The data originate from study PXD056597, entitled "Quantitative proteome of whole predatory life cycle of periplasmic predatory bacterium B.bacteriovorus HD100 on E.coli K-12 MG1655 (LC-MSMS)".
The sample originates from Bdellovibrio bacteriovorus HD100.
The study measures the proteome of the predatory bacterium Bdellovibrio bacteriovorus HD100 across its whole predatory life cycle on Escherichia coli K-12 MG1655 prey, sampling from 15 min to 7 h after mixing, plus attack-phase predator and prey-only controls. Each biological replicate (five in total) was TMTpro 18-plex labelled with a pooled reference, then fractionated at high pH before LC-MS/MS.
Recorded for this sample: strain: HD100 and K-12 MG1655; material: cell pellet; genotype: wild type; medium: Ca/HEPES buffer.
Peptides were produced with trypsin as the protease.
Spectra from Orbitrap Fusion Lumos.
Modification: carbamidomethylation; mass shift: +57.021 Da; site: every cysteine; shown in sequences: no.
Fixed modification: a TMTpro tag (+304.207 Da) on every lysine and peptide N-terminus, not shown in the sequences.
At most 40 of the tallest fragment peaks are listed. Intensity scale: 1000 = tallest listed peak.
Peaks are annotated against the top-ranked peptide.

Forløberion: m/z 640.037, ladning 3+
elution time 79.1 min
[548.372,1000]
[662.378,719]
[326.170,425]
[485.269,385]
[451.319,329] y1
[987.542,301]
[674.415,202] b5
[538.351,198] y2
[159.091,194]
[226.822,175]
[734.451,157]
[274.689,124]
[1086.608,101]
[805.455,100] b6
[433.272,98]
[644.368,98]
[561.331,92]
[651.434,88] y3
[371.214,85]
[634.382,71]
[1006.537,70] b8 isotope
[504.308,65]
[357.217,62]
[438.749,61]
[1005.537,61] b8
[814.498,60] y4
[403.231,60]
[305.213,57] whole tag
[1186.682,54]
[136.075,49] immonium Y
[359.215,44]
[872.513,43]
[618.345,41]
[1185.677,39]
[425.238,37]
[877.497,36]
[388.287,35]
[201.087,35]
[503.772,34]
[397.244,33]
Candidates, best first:
#1 LAAGGMAEVYLSK (99%)
Formula: C74[13C]14H146N16[15N]4O24S; Backbone bonds with an ion: 7 of 12; From protein: Pkn protein (pkn, Q6MIK7); Location: 17-29; Species: Bdellovibrio bacteriovorus; Measured neutral mass: 1917.089 Da
Likely also present: QAGTPIDVVWPK, 3+, precursor 640.38. Ions: b2 504.308, y2 548.372, b3 561.331, b4 662.378, y3 734.451, b6 872.513, b7 987.542, b8 1086.608, b9 1185.677